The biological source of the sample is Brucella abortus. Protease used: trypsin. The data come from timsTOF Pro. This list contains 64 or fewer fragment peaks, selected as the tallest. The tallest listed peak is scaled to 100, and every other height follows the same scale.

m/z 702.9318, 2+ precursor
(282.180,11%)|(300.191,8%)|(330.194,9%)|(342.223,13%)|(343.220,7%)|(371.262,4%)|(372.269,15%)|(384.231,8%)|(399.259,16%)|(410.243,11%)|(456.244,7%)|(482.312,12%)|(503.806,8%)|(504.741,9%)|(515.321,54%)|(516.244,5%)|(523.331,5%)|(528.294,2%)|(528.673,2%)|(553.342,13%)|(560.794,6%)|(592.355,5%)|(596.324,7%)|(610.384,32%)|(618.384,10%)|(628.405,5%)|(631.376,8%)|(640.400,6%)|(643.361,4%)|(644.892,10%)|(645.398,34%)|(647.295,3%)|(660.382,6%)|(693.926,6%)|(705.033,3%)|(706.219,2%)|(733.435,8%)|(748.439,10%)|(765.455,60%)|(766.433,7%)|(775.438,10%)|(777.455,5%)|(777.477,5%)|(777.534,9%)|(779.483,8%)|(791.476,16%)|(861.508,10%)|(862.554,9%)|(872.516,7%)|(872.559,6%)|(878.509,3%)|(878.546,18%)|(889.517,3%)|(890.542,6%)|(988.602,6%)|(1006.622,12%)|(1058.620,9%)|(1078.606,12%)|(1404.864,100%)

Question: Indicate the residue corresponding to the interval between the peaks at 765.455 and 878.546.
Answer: Gap: 113.091 | Match: leucine or isoleucine (L/I) | Residue mass: 113.084

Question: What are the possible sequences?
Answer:
1. VSLVQIHLPALSK	0.99

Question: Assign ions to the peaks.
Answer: b3-H2O at 282.18, b3 at 300.19, a4 at 371.26, b4 at 399.26, y9^2+ at 503.81, y5 at 515.32, y10^2+ at 553.34, y6-H2O at 610.38, y6 at 628.41, b6 at 640.40, y12-NH3^2+ at 644.89, parent-H2O^2+ at 693.93, y7-NH3 at 748.44, y7 at 765.46, b7 at 777.46, y8-NH3 at 861.51, a8 at 862.55, y8 at 878.55, b8 at 890.54, y9-H2O at 988.60, y9 at 1006.62, b10 at 1058.62

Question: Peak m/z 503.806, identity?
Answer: m/z: 503.806 | Ion: y9^2+ | Description: the last 9 residues (QIHLPALSK), charge 2+